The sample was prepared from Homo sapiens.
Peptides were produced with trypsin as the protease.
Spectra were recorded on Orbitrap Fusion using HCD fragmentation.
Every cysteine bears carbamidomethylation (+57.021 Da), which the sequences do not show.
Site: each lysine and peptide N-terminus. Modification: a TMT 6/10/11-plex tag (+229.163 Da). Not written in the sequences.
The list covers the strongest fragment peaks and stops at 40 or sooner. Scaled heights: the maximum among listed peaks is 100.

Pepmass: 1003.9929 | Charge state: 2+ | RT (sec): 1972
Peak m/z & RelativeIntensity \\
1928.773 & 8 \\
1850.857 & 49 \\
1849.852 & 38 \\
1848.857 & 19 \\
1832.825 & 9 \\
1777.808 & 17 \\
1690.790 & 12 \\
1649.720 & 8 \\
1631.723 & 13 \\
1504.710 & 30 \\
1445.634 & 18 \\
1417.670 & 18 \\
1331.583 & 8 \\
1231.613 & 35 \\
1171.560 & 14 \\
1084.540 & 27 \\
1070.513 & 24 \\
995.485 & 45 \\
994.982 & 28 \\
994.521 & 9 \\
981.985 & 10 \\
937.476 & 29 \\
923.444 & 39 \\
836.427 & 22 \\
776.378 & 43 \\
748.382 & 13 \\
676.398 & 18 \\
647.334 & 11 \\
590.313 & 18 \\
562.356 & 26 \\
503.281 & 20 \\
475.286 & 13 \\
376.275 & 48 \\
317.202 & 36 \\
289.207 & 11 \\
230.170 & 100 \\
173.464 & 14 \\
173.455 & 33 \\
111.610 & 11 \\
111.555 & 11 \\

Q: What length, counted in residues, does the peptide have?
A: A total of 12 residues.

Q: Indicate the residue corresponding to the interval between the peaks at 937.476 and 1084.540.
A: Measured gap 147.064 versus residue mass 147.068: a match to phenylalanine (F).

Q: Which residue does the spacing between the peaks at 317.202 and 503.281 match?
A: A residue mass of 186.079, that of tryptophan (W), matches the observed gap of 186.079.

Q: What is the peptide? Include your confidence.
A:
  SWSGEFFTCNWK [high]

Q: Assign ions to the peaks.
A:
m/z 230.170: whole tag
m/z 289.207: a1
m/z 317.202: b1
m/z 376.275: y1
m/z 475.286: a2
m/z 503.281: b2
m/z 562.356: y2
m/z 590.313: b3
m/z 647.334: b4
m/z 676.398: y3
m/z 748.382: a5
m/z 776.378: b5
m/z 836.427: y4
m/z 923.444: b6
m/z 937.476: y5
m/z 994.982: parent-H2O²⁺
m/z 995.485: parent-NH3²⁺
m/z 1070.513: b7
m/z 1084.540: y6
m/z 1171.560: b8
m/z 1231.613: y7
m/z 1331.583: b9
m/z 1417.670: y9
m/z 1445.634: b10
m/z 1504.710: y10
m/z 1631.723: b11
m/z 1690.790: y11

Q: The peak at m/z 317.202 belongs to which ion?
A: m/z 317.202 = b1; the first residue (S), charge 1+.